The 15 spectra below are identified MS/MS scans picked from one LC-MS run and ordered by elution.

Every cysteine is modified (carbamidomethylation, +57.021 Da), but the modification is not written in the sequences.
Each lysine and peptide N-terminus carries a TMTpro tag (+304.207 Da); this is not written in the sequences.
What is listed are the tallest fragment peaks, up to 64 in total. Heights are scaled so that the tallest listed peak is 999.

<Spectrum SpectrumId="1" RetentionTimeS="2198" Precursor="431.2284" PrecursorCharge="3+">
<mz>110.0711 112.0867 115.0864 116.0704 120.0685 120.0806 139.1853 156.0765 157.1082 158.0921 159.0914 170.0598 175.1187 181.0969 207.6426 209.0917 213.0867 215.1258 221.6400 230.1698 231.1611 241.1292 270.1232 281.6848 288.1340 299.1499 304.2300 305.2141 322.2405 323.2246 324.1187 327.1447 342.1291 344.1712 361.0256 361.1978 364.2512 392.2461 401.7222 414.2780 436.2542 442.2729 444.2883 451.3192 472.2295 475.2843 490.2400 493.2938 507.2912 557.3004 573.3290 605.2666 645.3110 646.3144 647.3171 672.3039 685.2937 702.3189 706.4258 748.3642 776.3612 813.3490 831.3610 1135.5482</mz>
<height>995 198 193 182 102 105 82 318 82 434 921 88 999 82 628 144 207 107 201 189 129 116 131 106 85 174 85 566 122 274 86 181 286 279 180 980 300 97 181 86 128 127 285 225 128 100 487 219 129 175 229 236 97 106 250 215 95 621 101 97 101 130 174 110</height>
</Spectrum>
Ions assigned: 112.0867 immonium R-17, 157.1082 y1-18, 158.0921 y1-17, 159.0914 immonium W, 175.1187 y1, 231.1611 b1^2, 305.2141 tag ion, 324.1187 internal EPD-18, 342.1291 internal EPD, 344.1712 y2-17, 361.1978 y2, 401.7222 b4^2, 472.2295 y3-18, 490.2400 y3, 573.3290 b2-17, 605.2666 y4, 685.2937 y5-17, 702.3189 y5, 813.3490 y6-18, 831.3610 y6
Candidate: REPDEWR (confidence 99%)
Bond coverage: 6 of 6; Protein's organism: Mus musculus

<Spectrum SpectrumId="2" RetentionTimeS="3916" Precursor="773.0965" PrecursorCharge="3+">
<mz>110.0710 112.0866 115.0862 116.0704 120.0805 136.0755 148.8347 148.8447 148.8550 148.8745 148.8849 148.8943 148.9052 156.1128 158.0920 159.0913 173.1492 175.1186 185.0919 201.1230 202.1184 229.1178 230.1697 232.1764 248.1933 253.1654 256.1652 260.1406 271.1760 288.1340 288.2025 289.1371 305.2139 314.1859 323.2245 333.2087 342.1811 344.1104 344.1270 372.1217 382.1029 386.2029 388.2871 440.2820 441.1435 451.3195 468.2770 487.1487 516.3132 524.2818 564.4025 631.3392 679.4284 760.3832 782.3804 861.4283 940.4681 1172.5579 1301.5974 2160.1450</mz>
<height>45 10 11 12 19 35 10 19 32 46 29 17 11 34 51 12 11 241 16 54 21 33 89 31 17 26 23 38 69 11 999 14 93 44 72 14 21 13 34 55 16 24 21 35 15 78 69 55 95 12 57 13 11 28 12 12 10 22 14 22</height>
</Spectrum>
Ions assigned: 136.0755 immonium Y, 305.2139 tag ion, 440.2820 a1, 451.3195 y1, 468.2770 b1, 564.4025 y2, 631.3392 b2, 679.4284 y3, 760.3832 b3, 861.4283 b4
Candidate: YYETSKEEDLK (confidence 90%)
Bond coverage: 7 of 10; Protein's organism: Mus musculus

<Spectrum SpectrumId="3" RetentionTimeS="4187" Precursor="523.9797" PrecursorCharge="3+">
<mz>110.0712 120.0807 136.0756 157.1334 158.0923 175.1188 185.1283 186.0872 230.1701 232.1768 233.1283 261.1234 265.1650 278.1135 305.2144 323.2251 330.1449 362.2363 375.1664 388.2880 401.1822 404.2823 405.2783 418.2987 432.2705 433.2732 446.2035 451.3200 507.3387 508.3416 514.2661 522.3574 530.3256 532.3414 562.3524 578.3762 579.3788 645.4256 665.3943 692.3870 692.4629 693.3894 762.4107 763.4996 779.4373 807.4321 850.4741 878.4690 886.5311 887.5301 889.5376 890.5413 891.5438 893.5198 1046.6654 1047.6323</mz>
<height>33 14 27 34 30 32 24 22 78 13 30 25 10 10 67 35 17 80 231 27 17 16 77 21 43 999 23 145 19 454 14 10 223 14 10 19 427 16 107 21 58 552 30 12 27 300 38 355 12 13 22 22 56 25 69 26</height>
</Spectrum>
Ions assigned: 136.0756 immonium Y, 157.1334 internal AL-28, 158.0923 internal NA-28, 185.1283 internal AL, 186.0872 internal NA, 233.1283 internal PY-28, 261.1234 internal PY, 278.1135 internal YN, 305.2144 tag ion, 362.2363 b1, 375.1664 internal PYN, 405.2783 a2, 433.2732 b2, 446.2035 internal APYN, 451.3200 y1, 508.3416 y2, 530.3256 b3, 562.3524 y3-17, 579.3788 y3, 665.3943 a4, 692.4629 y4, 693.3894 b4, 763.4996 y5, 779.4373 a5, 807.4321 b5, 850.4741 a6, 878.4690 b6
Candidate: GAPYNALAGK (confidence 99%)
Bond coverage: 9 of 9; Protein's organism: Mus musculus

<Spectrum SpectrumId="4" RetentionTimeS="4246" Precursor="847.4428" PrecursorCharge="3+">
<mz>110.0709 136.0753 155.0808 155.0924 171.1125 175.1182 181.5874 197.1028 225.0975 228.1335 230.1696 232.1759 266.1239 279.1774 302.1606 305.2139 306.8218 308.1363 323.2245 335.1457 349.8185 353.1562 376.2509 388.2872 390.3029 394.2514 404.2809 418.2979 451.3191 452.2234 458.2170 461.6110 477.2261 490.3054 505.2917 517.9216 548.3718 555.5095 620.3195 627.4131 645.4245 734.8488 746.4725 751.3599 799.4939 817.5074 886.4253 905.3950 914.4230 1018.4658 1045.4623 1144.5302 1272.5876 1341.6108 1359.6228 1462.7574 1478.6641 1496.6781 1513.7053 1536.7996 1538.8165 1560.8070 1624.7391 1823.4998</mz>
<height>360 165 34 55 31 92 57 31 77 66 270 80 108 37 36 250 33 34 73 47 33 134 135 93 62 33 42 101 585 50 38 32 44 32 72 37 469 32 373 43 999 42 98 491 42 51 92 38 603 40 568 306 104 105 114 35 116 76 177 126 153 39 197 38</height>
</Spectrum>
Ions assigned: 110.0709 immonium H, 136.0753 immonium Y, 171.1125 internal VA, 197.1028 internal SH-28, 225.0975 internal SH, 228.1335 internal VQ, 266.1239 internal HQ, 305.2139 tag ion, 335.1457 internal QSH-18, 353.1562 internal QSH, 376.2509 b1, 451.3191 y1, 452.2234 internal VQSH, 505.2917 b2, 548.3718 y2, 620.3195 b3, 627.4131 y3-18, 645.4245 y3, 746.4725 y4, 751.3599 b4, 799.4939 y5-18, 817.5074 y5, 886.4253 a5, 914.4230 b5, 1045.4623 b6, 1144.5302 b7, 1272.5876 b8, 1341.6108 b9-18, 1359.6228 b9, 1478.6641 b10-18, 1496.6781 b10, 1624.7391 b11
Candidate: AEDMYMVQSHQVATPPK (confidence 99%)
Bond coverage: 16 of 16; Protein's organism: Mus musculus

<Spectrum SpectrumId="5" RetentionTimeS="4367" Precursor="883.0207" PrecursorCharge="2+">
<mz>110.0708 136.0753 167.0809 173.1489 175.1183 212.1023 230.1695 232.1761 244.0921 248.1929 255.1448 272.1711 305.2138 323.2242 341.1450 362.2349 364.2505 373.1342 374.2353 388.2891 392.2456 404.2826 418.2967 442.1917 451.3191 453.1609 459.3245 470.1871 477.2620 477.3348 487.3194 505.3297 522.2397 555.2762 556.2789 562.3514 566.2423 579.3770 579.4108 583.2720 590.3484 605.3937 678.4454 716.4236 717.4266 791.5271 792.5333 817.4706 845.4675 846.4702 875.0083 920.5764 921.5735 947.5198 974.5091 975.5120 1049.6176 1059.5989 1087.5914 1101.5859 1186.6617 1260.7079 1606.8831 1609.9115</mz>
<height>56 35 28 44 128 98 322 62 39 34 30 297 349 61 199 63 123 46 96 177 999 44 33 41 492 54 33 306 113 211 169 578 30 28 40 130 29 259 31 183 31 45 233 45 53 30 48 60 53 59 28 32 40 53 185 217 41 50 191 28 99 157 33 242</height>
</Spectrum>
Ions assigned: 212.1023 internal PN, 244.0921 internal NE, 305.2138 tag ion, 341.1450 internal PNE, 364.2505 a1, 373.1342 internal NEE, 392.2456 b1, 451.3191 y1, 470.1871 internal PNEE, 477.3348 a2, 487.3194 b2-18, 505.3297 b2, 562.3514 y2-17, 579.3770 y2, 583.2720 internal PNEEI, 678.4454 y3, 716.4236 b4, 791.5271 y4, 817.4706 a5, 845.4675 b5, 920.5764 y5, 974.5091 b6, 975.5120 b6+i, 1049.6176 y6, 1059.5989 a7, 1087.5914 b7, 1186.6617 b8, 1260.7079 y8
Candidate: SLPNEEIVQK (confidence 99%)
Bond coverage: 8 of 9; Protein's organism: Mus musculus

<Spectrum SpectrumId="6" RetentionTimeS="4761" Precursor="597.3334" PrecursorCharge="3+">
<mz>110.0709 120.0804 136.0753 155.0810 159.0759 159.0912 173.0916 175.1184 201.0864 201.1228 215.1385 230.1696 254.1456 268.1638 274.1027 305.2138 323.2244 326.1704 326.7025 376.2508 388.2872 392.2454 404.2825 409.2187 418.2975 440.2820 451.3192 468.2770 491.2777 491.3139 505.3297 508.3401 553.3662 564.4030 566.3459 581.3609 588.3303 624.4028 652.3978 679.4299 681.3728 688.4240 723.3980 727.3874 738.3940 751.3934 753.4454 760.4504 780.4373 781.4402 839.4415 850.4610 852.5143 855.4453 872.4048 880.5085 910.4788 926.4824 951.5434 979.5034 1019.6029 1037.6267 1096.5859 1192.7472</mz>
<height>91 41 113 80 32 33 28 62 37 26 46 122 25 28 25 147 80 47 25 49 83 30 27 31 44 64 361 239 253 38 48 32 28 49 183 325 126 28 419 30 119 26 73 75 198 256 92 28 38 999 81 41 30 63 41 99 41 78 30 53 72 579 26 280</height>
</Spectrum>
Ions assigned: 136.0753 immonium Y, 155.0810 internal AT-18, 159.0759 internal TG, 173.0916 internal AT, 201.0864 internal AE, 274.1027 internal TGD, 305.2138 tag ion, 440.2820 a1, 451.3192 y1, 468.2770 b1, 553.3662 a2, 566.3459 y2, 581.3609 b2, 624.4028 a3, 652.3978 b3, 681.3728 y3, 738.3940 y4, 753.4454 a4, 781.4402 b4, 839.4415 y5, 852.5143 a5, 880.5085 b5, 910.4788 y6, 951.5434 b6
Candidate: YLAEVATGDDK (confidence 99%)
Bond coverage: 10 of 10; Protein's organism: Mus musculus

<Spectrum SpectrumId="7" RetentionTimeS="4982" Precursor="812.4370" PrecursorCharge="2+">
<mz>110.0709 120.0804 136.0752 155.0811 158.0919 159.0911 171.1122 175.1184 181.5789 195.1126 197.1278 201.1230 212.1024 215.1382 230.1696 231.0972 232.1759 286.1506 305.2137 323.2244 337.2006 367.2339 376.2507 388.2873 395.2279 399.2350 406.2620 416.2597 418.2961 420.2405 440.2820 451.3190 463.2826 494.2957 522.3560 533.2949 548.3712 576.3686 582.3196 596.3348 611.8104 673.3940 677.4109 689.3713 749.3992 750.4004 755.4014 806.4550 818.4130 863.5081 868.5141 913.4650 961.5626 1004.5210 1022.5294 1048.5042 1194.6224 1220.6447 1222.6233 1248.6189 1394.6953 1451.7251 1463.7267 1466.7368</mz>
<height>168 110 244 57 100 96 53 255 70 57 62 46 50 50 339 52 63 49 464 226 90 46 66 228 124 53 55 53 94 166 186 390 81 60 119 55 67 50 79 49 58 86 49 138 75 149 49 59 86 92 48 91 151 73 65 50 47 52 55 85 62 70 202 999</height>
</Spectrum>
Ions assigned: 158.0919 y1-17, 159.0911 immonium W, 175.1184 y1, 286.1506 y3-17, 305.2137 tag ion, 376.2507 b1, 399.2350 y4-17, 416.2597 y4, 463.2826 b2, 548.3712 a3, 576.3686 b3, 677.4109 b4, 689.3713 y6, 806.4550 b5, 818.4130 y7, 1004.5210 b7-18, 1022.5294 b7, 1048.5042 y9, 1248.6189 y11
Candidate: ASITEESWLGAR (confidence 99%)
Bond coverage: 9 of 11; Protein's organism: Mus musculus

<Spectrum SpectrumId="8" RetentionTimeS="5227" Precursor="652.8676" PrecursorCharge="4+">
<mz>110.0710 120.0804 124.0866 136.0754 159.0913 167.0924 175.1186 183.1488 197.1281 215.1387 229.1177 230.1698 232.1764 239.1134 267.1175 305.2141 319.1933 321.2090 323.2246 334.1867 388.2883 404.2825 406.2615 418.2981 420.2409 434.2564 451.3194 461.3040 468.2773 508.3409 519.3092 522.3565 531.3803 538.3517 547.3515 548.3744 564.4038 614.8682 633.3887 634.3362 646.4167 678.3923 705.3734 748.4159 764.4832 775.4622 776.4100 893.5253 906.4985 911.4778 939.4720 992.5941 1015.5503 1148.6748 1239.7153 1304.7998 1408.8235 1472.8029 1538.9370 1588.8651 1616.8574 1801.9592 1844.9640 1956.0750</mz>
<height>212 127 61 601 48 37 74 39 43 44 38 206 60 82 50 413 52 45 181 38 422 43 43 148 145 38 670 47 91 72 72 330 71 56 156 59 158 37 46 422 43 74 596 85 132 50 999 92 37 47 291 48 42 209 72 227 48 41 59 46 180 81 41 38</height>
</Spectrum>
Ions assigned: 136.0754 immonium Y, 229.1177 internal VE, 305.2141 tag ion, 420.2409 b1, 451.3194 y1, 519.3092 b2, 522.3565 y2, 547.3515 internal NK, 633.3887 y3-18, 634.3362 b3, 646.4167 internal NKV, 678.3923 internal MNK, 705.3734 b4, 748.4159 a5, 764.4832 y4, 775.4622 internal NKVE, 776.4100 b5, 893.5253 y5, 911.4778 a6, 939.4720 b6, 992.5941 y6, 1538.9370 y8, 1588.8651 a9, 1616.8574 b9, 1844.9640 b11
Candidate: DVDAAYMNKVELEAK (confidence 99%)
Bond coverage: 12 of 14

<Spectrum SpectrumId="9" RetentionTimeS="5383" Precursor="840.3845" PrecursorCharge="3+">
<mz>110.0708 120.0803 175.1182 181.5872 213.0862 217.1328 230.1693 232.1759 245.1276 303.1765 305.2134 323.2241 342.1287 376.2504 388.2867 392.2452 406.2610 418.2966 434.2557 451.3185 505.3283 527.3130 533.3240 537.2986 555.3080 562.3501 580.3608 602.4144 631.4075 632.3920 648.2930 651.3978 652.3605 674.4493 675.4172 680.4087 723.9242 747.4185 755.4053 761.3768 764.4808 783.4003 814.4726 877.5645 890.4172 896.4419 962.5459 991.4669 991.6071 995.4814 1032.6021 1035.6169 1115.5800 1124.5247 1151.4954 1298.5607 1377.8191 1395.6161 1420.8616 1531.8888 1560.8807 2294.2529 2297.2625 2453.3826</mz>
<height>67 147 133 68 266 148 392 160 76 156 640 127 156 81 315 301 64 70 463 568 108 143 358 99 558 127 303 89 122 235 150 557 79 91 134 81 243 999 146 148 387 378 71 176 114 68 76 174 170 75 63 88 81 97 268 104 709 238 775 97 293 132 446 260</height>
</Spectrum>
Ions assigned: 120.0803 immonium F, 175.1182 y1, 303.1765 y2, 305.2134 tag ion, 342.1287 internal PDE, 392.2452 b1, 527.3130 a2, 537.2986 b2-18, 555.3080 b2, 648.2930 y5, 652.3605 b3, 755.4053 a4, 761.3768 y6, 783.4003 b4, 890.4172 y7, 991.4669 y8, 995.4814 b6, 1124.5247 b7, 1151.4954 y9, 1298.5607 y10, 1395.6161 y11
Candidate: SYPMPDEPFCTELSEEQR (confidence 99%)
Bond coverage: 14 of 17; Protein's organism: Mus musculus

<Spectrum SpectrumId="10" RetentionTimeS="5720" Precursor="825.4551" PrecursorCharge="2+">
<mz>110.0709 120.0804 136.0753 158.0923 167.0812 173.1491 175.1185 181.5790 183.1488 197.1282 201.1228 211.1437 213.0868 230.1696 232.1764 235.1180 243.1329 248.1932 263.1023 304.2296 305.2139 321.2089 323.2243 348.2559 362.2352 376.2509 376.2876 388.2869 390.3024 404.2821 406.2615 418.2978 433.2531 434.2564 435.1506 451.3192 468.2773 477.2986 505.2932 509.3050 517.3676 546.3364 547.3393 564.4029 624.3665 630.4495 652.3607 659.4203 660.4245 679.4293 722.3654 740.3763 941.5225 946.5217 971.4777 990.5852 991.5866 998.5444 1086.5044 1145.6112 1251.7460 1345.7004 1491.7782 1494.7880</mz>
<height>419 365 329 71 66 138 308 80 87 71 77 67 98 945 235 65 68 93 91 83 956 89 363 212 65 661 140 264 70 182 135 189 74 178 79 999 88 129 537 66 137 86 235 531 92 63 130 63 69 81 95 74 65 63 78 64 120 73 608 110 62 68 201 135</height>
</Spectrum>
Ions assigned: 120.0804 immonium F, 305.2139 tag ion, 348.2559 a1, 376.2509 b1, 435.1506 internal GDFD, 451.3192 y1, 477.2986 a2, 505.2932 b2, 564.4029 y2, 624.3665 a3, 652.3607 b3, 679.4293 y3, 941.5225 y5, 971.4777 b6, 998.5444 y6, 1086.5044 b7, 1145.6112 y7
Candidate: AEFGDFDIK (confidence 99%)
Bond coverage: 7 of 8; Protein's organism: Mus musculus

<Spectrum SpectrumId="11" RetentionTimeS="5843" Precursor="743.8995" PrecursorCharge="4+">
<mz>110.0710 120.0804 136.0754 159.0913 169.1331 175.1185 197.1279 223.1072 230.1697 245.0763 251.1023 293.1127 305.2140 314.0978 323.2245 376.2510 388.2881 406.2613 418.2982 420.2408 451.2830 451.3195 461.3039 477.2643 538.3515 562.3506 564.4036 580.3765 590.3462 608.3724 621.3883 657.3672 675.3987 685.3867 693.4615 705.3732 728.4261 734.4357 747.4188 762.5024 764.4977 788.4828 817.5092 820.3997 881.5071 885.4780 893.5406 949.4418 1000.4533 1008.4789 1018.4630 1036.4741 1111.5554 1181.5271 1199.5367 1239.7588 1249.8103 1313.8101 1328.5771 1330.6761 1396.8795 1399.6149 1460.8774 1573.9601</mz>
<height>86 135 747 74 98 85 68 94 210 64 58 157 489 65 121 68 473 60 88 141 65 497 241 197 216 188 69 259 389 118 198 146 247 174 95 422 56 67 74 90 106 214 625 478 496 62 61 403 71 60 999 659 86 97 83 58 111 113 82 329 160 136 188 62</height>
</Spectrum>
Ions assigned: 120.0804 immonium F, 136.0754 immonium Y, 169.1331 internal PV-28, 197.1279 internal PV, 223.1072 internal SY-28, 245.0763 internal DE, 251.1023 internal SY, 293.1127 internal YE, 305.2140 tag ion, 420.2408 b1, 451.3195 y1, 477.2643 b2, 538.3515 y2, 562.3506 a3, 580.3765 internal FK, 590.3462 b3, 621.3883 y3-64, 685.3867 y3, 693.4615 internal IFK, 705.3732 b4, 764.4977 internal AIFK, 817.5092 y5-64, 820.3997 b5, 881.5071 y5, 949.4418 b6, 1008.4789 a7, 1018.4630 b7-18, 1036.4741 b7, 1181.5271 b8-18, 1199.5367 b8, 1249.8103 y6-64, 1313.8101 y6, 1328.5771 b9, 1396.8795 y7-64, 1399.6149 b10, 1460.8774 y7, 1573.9601 y8
Candidate: DGIDDESYEAIFKPVM(+15.99)SK (confidence 99%)
Bond coverage: 16 of 17; Protein's organism: Mus musculus

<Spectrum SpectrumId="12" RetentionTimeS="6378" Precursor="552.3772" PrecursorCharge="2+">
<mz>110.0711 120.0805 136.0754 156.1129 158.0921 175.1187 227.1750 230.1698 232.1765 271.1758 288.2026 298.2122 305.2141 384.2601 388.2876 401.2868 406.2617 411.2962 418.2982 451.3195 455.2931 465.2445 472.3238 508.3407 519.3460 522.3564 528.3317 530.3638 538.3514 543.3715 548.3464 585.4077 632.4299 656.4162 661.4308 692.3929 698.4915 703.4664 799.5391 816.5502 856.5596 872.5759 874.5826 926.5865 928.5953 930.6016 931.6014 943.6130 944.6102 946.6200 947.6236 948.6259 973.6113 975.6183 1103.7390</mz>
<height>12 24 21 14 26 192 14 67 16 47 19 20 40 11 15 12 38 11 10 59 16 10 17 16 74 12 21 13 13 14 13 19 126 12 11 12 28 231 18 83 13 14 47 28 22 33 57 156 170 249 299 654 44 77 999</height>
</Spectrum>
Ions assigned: 158.0921 y1-17, 175.1187 y1, 271.1758 y2-17, 288.2026 y2, 298.2122 internal LLA, 305.2141 tag ion, 384.2601 y3-17, 401.2868 y3, 406.2617 b1, 411.2962 internal LLAI, 455.2931 y4-17, 472.3238 y4, 519.3460 b2, 543.3715 precursor-18^2, 585.4077 y5, 632.4299 b3, 698.4915 y6, 703.4664 b4, 816.5502 b5, 1103.7390 precursor
Candidate: TLLAILR (confidence 95%)
Bond coverage: 6 of 6

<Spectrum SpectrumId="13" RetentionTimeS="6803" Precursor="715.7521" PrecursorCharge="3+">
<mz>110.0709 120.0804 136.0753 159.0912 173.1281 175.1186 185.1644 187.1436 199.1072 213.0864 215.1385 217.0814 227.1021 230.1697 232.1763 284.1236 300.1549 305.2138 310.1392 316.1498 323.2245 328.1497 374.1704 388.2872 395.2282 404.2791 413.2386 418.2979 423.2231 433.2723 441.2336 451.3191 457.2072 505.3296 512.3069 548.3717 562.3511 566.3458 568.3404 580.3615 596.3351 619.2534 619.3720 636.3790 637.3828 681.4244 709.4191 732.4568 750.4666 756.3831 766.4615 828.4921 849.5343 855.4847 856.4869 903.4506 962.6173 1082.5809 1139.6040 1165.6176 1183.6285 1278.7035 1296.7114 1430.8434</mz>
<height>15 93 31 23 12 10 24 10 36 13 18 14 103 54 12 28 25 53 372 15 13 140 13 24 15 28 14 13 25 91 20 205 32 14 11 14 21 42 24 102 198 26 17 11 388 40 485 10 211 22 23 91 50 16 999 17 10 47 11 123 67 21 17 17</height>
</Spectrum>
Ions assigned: 120.0804 immonium F, 136.0753 immonium Y, 187.1436 internal TL-28, 199.1072 internal PE-28, 215.1385 internal TL, 227.1021 internal PE, 300.1549 internal IGE, 305.2138 tag ion, 310.1392 internal PET-18, 328.1497 internal PET, 374.1704 internal FPE, 433.2723 b1, 441.2336 internal PETL, 451.3191 y1, 562.3511 y2-18, 568.3404 a2, 580.3615 y2, 596.3351 b2, 619.3720 y3-18, 636.3790 y9-18^2, 637.3828 y3, 681.4244 a3, 709.4191 b3, 732.4568 y4-18, 750.4666 y4, 766.4615 y11-18^2, 828.4921 a4, 849.5343 y5, 856.4869 b4, 962.6173 y6, 1082.5809 b6, 1165.6176 b7-18, 1183.6285 b7, 1278.7035 b8-18, 1296.7114 b8
Candidate: QYLFPETLVIGEK (confidence 99%)
Bond coverage: 11 of 12; Protein's organism: Mus musculus

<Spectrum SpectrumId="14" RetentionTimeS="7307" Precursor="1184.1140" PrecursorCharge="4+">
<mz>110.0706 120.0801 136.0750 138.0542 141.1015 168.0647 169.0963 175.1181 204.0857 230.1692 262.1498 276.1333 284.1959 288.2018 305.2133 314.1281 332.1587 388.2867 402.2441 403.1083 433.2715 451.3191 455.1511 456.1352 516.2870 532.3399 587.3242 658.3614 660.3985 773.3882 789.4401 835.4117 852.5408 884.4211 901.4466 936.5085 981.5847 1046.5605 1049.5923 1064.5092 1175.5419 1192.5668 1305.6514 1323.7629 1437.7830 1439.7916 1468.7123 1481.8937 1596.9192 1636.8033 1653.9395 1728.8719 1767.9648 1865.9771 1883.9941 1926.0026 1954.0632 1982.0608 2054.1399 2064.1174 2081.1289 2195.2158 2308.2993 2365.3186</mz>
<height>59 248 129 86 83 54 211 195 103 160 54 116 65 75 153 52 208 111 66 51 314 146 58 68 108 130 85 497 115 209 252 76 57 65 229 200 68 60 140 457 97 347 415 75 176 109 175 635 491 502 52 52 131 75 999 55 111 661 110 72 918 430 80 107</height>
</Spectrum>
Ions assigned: 120.0801 immonium F, 136.0750 immonium Y, 141.1015 internal PA-28, 169.0963 internal PA, 175.1181 y1, 276.1333 internal FQ, 284.1959 internal IIG, 288.2018 y2, 305.2133 tag ion, 332.1587 internal PAY, 402.2441 y3, 403.1083 internal DGDD, 433.2715 b1, 516.2870 y4, 532.3399 b2, 587.3242 y5, 658.3614 y6, 660.3985 b3, 773.3882 y7, 789.4401 b4, 884.4211 y8-17, 901.4466 y8, 936.5085 b5, 1049.5923 b6, 1064.5092 y9, 1175.5419 y10-17, 1192.5668 y10, 1305.6514 y11, 1468.7123 y12, 1481.8937 b7, 1596.9192 b8, 1636.8033 y14, 1653.9395 b9, 1865.9771 b11-18, 1883.9941 b11, 2064.1174 b13-18, 2195.2158 b14, 2308.2993 b15, 2365.3186 b16
Candidate: QVQEFLKDGDDVVIIGLFQGDGDPAYLQYQDAANNLR (confidence 99%)
Bond coverage: 26 of 36; Protein's organism: Mus musculus

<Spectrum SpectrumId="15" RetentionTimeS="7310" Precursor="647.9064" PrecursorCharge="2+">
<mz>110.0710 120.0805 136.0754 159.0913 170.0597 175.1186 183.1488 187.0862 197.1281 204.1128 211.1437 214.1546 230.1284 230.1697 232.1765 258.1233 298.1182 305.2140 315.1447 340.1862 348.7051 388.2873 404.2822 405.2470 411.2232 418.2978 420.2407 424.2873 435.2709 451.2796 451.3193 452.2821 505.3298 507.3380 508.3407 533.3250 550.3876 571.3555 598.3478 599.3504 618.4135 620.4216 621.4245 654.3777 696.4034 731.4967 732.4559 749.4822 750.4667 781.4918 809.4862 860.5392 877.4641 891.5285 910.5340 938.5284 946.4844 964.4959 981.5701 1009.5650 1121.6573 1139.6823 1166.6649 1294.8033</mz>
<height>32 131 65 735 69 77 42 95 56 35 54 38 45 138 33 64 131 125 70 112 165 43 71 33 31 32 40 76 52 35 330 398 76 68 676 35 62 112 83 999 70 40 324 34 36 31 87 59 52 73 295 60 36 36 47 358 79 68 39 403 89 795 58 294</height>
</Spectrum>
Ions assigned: 120.0805 immonium F, 175.1186 y1, 305.2140 tag ion, 404.2822 b1, 435.2709 y3, 505.3298 b2, 618.4135 b3, 731.4967 b4, 860.5392 b5, 891.5285 y7, 1294.8033 precursor
Candidate: VTILELFR (confidence 90%)
Bond coverage: 6 of 7; Protein's organism: Mus musculus
Another precursor seems to contribute: FFPLEAWQIGK, 3+, precursor 648.71. Ions: 451.3193 y1, 508.3407 y2, 599.3504 b2, 621.4245 y3, 696.4034 b3, 749.4822 y4, 809.4862 b4, 938.5284 b5, 1009.5650 b6

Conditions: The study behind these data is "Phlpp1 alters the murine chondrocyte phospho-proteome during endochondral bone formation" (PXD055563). Biological source: Mus musculus. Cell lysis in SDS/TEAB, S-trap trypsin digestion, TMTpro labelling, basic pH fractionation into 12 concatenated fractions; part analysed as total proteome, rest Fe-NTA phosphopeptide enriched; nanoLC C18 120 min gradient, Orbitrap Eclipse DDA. Recorded for this sample: material: chondrocytes; extract: total protein (unenriched); fraction: 01. The peptides result from digestion with trypsin.